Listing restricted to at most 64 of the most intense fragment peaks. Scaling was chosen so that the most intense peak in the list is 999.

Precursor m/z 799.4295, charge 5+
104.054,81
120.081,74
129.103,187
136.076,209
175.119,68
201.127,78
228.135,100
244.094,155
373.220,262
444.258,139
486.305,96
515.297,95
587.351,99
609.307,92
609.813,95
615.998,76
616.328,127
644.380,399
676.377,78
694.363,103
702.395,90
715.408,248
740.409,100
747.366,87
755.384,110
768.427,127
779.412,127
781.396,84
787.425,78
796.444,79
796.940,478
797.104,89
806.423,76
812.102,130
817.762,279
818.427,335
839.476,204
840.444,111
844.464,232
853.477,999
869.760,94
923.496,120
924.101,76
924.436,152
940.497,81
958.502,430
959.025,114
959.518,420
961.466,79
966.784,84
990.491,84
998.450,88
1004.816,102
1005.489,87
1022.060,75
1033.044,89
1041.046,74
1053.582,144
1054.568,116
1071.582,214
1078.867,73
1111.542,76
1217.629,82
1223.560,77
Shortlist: {"KFADILKNHPVTGQGLPNYGTNVLMNVINEAGTLPTR": "good"}
Formula: C177H286N50O53S
Calculated monoisotopic mass: 3992.0942 Da
Explained intensity: 29%
Neutral mass: 3992.111 Da
Residues whose order the peaks leave open: K1-V27, P35-T36
Marked peaks: 104.054: immonium M; 120.081: immonium F; 136.076: immonium Y; 175.119: y1; 373.220: y3; 486.305: y4; 587.351: y5; 644.380: y6; 702.395: b13-H2O^2; 715.408: y7; 844.464: y8; 940.497: y9-H2O; 958.502: y9; 1053.582: y10-H2O; 1054.568: y10-NH3; 1071.582: y10

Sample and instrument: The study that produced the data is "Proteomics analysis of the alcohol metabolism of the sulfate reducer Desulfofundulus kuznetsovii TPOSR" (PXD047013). The biological material was derived from Desulfofundulus sp. TPOSR. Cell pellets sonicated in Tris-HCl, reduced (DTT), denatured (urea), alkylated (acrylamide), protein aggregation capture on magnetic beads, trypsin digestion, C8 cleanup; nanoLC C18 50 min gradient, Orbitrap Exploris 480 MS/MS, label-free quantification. Sample conditions: strain: TPOSR (DSM 110707); genome: GCF_011393055.1; material: cells; treatment: lactate (20 mM) as electron donor; time: mid-exponential phase. Protease used: trypsin. The spectra come from Orbitrap Exploris 480, and fragmentation was by HCD.